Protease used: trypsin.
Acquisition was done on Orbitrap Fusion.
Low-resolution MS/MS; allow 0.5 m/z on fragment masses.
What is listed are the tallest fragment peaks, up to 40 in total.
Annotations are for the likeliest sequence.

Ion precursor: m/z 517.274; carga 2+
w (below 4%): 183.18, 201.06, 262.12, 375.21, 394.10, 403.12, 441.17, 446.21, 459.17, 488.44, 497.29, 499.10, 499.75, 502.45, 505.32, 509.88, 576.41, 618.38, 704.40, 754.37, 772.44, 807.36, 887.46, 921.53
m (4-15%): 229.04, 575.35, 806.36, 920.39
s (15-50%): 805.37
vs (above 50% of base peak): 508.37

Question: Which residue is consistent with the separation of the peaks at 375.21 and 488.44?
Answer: Observed 113.23, residue mass 113.08, matched to leucine or isoleucine (L/I).

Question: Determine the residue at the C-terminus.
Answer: Lysine, written K.

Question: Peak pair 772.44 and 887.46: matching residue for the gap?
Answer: The gap is 115.02, which matches aspartate (D), residue mass 115.03.

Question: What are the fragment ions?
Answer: a2 = 201.06, b2 = 229.04, y2 = 262.12, y3 = 375.21, y7 2+ = 403.12, b4-H2O = 441.17, b4 = 459.17, y4 = 488.44, parent-H2O 2+ = 508.37, y5 = 575.35, y5 isotope = 576.41, y6 = 704.40, b7-H2O = 754.37, b7 = 772.44, y7 = 805.37, y7 isotope = 806.36, b8 = 887.46, y8 = 920.39, y8 isotope = 921.53

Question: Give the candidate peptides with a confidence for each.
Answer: LDTESLLDK [99%]

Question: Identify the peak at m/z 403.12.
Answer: m/z 403.12 is assigned as y7 2+, that is, the last 7 residues (TESLLDK), charge 2+.

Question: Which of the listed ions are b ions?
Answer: b2, b4, b7 and b8.

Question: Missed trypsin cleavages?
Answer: No site was missed.